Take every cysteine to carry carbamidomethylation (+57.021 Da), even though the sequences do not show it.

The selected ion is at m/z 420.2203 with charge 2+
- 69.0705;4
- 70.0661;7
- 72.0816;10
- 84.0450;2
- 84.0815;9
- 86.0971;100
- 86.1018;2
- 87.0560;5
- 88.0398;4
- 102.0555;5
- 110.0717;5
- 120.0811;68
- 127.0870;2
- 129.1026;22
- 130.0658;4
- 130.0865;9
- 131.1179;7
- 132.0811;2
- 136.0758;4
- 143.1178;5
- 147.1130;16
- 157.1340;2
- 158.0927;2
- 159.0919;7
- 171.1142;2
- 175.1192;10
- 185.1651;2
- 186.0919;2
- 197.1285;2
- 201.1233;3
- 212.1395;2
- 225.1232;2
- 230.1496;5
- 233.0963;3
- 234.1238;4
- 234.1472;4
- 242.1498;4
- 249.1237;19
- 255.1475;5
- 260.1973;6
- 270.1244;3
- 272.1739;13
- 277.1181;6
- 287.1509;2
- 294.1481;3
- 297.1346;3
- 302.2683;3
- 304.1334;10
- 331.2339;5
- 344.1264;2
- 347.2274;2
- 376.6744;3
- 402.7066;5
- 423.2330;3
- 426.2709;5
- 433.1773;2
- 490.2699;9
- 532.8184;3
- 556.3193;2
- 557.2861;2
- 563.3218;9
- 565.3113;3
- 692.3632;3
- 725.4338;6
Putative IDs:
#1 FETMAIK	95%
Formula: C38H62N8O11S; Calculated monoisotopic mass: 838.4259 Da; Precursor mass error: +0.2 ppm; Backbone bonds with an ion: 5 of 6; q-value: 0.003; From protein: Nodulation protein E (KAS, D8LRQ2); Species: Ectocarpus siliculosus; Precursor neutral mass: 838.426 Da; Order taken from the database: T3-M4
Peak assignments: immonium E-H2O (84.0450), immonium K-NH3 (84.0815), immonium L/I (86.0971), immonium E (102.0555), immonium F (120.0811), y1-H2O (129.1026), y1-NH3 (130.0865), y1 (147.1130), TM internal (233.0963), a2 (249.1237), y2 (260.1973), b2 (277.1181), TMA internal (304.1334), y3 (331.2339), ETMA internal (433.1773), y5 (563.3218), y6 (692.3632)

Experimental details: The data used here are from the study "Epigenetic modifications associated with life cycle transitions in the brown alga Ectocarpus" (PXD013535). The sample derives from Ectocarpus siliculosus. The sample: strain: Ec32; material: histones from isolated nuclei; extract: acid-extracted histones, SDS-PAGE gel band, protease digest. The protease used was trypsin. Acquired on Q Exactive HF-X with HCD.